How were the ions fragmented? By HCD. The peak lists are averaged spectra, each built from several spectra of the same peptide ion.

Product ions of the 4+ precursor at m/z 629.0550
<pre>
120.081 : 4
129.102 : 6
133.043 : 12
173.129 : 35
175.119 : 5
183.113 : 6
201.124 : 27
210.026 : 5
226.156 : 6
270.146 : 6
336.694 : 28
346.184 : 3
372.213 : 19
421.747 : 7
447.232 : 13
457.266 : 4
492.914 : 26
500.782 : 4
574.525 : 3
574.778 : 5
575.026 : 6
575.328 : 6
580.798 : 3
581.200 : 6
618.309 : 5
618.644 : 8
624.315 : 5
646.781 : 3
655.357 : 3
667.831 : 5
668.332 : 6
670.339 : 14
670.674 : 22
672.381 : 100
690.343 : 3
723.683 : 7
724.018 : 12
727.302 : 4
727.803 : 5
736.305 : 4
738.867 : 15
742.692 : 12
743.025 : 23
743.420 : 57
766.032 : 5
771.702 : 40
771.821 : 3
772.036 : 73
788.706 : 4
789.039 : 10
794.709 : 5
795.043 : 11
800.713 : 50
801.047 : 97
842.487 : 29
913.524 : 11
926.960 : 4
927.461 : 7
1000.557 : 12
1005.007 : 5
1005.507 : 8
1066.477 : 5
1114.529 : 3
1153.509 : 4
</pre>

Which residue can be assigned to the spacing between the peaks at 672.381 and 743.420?
A difference of 71.039 is observed; it matches alanine (A), residue mass 71.037.

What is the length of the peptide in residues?
Peptide length = 24 residues.

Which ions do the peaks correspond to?
  175.119 y1 +R
  346.184 y3 +GN
  447.232 y4 +T
  575.328 y5 +K
  672.381 y6 +P
  336.694 y6^2
  743.420 y7 +A
  372.213 y7^2
  842.487 y8 +V
  421.747 y8^2
  913.524 y9 +A
  457.266 y9^2
  1000.557 y10 +S
  500.782 y10^2
  580.798 y11^2 +C[Carbamidomethyl]
  624.315 y12^2 +S
  667.831 y13^2 +S
  926.960 y17^2
  618.309 y17^3
  1005.007 y19^2 +GV
  670.339 y19^3
  723.683 y20^3 +C[Carbamidomethyl]
  742.692 y21^3 +G
  771.702 y22^3 +S
  800.713 y23^3 +S
  201.124 b2 +IS
  655.357 y6-17
  183.113 b2-18
  270.146 b3-18
  173.129 a2
  226.156 internal PK
  120.081 imm F
  133.043 imm C(cam)
  618.644 y17^3 isotope
  668.332 y13^2 isotope
  670.674 y19^3 isotope
  724.018 y20^3 isotope
  743.025 y21^3 isotope
  772.036 y22^3 isotope
  801.047 y23^3 isotope
  927.461 y17^2 isotope
  1005.507 y19^2 isotope

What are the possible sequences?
{"ISSGC[Carbamidomethyl]GVTRNFSSC[Carbamidomethyl]SAVAPKTGNR": "secure"}

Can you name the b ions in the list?
b2.

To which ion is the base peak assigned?
m/z 672.381 is y6: the last 6 residues (PKTGNR), charge 1+.